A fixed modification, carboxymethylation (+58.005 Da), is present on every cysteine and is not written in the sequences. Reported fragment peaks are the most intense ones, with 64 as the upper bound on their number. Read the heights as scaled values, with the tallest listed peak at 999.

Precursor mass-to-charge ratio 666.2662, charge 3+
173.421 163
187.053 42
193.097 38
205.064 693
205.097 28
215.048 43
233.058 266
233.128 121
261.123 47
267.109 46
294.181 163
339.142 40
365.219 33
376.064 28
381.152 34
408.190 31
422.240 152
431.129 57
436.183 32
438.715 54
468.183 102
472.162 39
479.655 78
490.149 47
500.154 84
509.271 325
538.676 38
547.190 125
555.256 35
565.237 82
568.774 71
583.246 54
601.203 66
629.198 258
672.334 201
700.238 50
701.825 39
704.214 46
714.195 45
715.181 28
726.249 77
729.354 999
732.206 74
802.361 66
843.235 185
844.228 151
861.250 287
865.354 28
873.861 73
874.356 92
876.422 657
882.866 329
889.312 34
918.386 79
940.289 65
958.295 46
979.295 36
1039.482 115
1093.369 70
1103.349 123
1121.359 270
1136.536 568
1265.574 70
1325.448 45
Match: CACSNHEPYFGYSGAFK
Est. probability: 99%
Monoisotopic mass: 1995.7767 Da | Mass error: +0.0 ppm | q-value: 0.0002 | Protein: Serotransferrin (TF, Q29443) | Position in protein: 200-216 | Taxon: Bos taurus | Order taken from the database: S4-N5, F16-K17
Peaks accounted for:
  205.064 a2
  205.097 int FG
  215.048 b2-H2O
  233.058 b2
  233.128 int PY-CO
  261.123 int PY
  267.109 int HE
  294.181 y2
  339.142 int SNH
  365.219 y3
  376.064 b3-H2O
  381.152 int NHE
  408.190 int PYF
  422.240 y4
  431.129 b7^2
  438.715 y8^2
  468.183 int SNHE
  479.655 b8^2
  500.154 int CSNH
  509.271 y5
  568.774 y10^2
  672.334 y6
  701.825 y12^2
  704.214 a6
  714.195 b6-H2O
  715.181 b6-NH3
  729.354 y7
  732.206 b6
  802.361 y14^2
  843.235 b7-H2O
  844.228 b7-NH3
  861.250 b7
  873.861 y15-H2O^2
  874.356 y15-NH3^2
  876.422 y8
  882.866 y15^2
  918.386 y16^2
  940.289 b8-H2O
  958.295 b8
  1039.482 y9
  1093.369 a9
  1103.349 b9-H2O
  1121.359 b9
  1136.536 y10
  1265.574 y11
  1325.448 b11

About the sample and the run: The origin of the sample is Homo sapiens. Conditioned medium concentrated on 3 kDa filters, protein quantified by Bradford, trypsin digestion; label-free LC-MS/MS on Ultimate 3000 HPLC with Orbitrap Fusion; Mascot search against human SwissProt. The sample: strain: adipose-derived mesenchymal stromal cells; material: conditioned medium; treatment: none (resting); extract: proteins retained on 3 kDa filter. Cleavage enzyme: trypsin. Analysis was carried out on Orbitrap Fusion.